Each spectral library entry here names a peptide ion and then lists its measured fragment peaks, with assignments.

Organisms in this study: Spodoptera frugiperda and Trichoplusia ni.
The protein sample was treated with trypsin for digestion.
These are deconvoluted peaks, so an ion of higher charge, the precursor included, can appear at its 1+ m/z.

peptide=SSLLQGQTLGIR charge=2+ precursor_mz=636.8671
110.072 27
120.081 26
129.066 6
129.102 22
130.087 13
131.118 6
133.043 6
136.076 22
143.082 22
143.118 18 int LG-CO
145.061 7
147.076 6 a2+
147.113 20
157.061 7 b2-H2O+
158.092 6 y1-NH3+
171.113 20 int LG
173.129 7 int SL-CO
175.072 13 b2+
175.119 37 y1+
183.149 15
185.165 6
191.085 10
199.181 17 int LL-CO
201.123 11 int SL
211.144 10
214.119 6
215.138 5 int TL
217.137 9
227.175 8 int LL
234.145 8
242.150 13 int LQ
258.144 7
260.088 32
270.145 91 b3-H2O+
286.103 6
286.138 8
288.155 35 b3+
288.202 5 y2+
327.201 18
331.127 6
331.197 40
345.224 17 y3+
384.152 7
401.240 6 b4+
402.161 10
458.309 8 y4+
516.290 16
559.357 13 y5+
629.373 17
687.418 9 y6+
744.437 100 y7+
839.511 15
840.513 46
854.485 20 y8-H2O+
855.470 26 y8-NH3+
872.495 89 y8+
950.542 6
958.473 6
968.551 9 y9-NH3+
985.578 38 y9+
1100.594 7
1240.551 12
1270.713 11
1353.641 8
Est. probability: 99%

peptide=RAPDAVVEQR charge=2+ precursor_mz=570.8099
110.072 1
112.087 4 R-NH3 immonium
115.087 2
116.071 1
129.066 2
140.082 2
141.066 1
141.102 2 int AP-CO
157.108 6 y1-H2O+
158.092 4 y1-NH3+
169.097 1 int AP
175.119 14 y1+
183.124 9
186.087 2
200.151 3 a2+
211.119 4 b2-NH3+
213.087 1 int PD
228.146 4 b2+
240.097 2 int EQ-H2O
246.156 11
251.150 2
258.107 1 int EQ
268.140 2
269.124 2
284.123 2 int APD
286.151 4 y2-NH3+
303.177 25 y2+
361.182 1
368.240 2
380.155 2
380.194 2
383.187 2
397.182 1
398.166 1
423.198 3 b4-NH3+
432.220 3 y3+
440.225 16 b4+
503.257 3
511.262 4 b5+
531.289 2 y4+
574.293 2
582.335 2 a6+
593.303 1 b6-NH3+
610.330 7 b6+
630.357 1 y5+
631.314 2
681.404 4 a7+
688.336 6
701.393 17 y6+
709.399 7 b7+
765.352 2
810.446 6 a8+
816.415 2 y7+
821.414 2 b8-NH3+
838.441 14 b8+
873.417 1
913.473 12 y8+
938.505 2 a9+
950.431 1
966.496 3 b9+
984.509 7 y9+
1081.564 3
1123.586 16
1140.611 100 precursor+
Est. probability: 99%

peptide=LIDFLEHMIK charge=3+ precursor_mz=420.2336
110.072 26 H immonium
120.081 65 F immonium
129.102 18 y1-H2O+
130.065 3
130.086 26 y1-NH3+
147.113 29 y1+
149.023 2
171.114 2
171.124 2
171.138 52
172.075 1
175.086 9
175.119 4
183.007 3
183.113 5
190.087 4
193.108 5
199.181 75 a2+
201.123 9 int ID-CO
215.139 3 int LE-CO
217.097 7
217.137 5
227.176 7 b2+
229.118 10 int ID
233.165 11
235.108 100 int DF-CO
241.111 3 int HM-CO
243.133 2 int LE
245.105 5
249.099 7 int EH-H2O
260.197 9 y2+
263.101 26 int DF
267.109 17 int EH
269.106 21 int HM
342.202 2 b3+
344.129 4
346.072 6
364.181 7
376.187 6 int IDF
380.140 6 int EHM-H2O
380.193 27 int LEH
382.191 8 int HMI
384.967 9
391.238 15 y3+
398.149 27 int EHM
402.979 6
426.149 2
483.239 6
493.220 2
511.233 23 int LEHM
516.765 2 y8++
527.260 2 int FLEH
528.298 22 y4+
614.290 6
624.324 6
639.326 7 y5-H2O+
642.286 12
657.337 27 y5+
745.337 3
770.422 40 y6+
773.325 12
886.414 3
917.493 12 y7+
1032.516 10 y8+
Est. probability: 99%

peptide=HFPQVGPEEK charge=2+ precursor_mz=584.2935
110.072 69 H immonium
115.087 5
119.082 7
120.081 11 F immonium
129.066 3
129.102 23 y1-H2O+
130.086 11 y1-NH3+
133.043 5
136.076 12
138.066 6
141.102 3
143.081 3
147.113 14 y1+
155.082 4 int GP
156.077 4
157.134 3
166.061 4
169.134 3
173.092 4
173.128 2
175.119 12
195.075 3
197.128 3
201.087 10
201.123 4
212.119 13
218.151 3
226.118 13 int PQ
227.103 5 int PE
230.113 8
240.113 5
240.135 4
244.166 6
257.140 100 a2+
267.116 4
268.107 4
276.155 8 y2+
284.123 4 int GPE
285.134 70 b2+
300.155 4
325.187 8 int PQV
338.181 3
354.138 3
356.145 4 int PEE
365.185 3
366.149 3
382.209 3 int PQVG
413.167 4 int GPEE
502.251 14 y4+
554.208 8
559.268 25 y5+
592.311 5
608.306 6 int PQVGPE
658.339 22 y6+
666.336 3 b6+
737.343 5
769.372 6 y7-NH3+
776.393 5
786.395 3 y7+
797.365 7
848.413 4
883.452 54 y8+
936.422 4
1030.521 5 y9+
Est. probability: 99%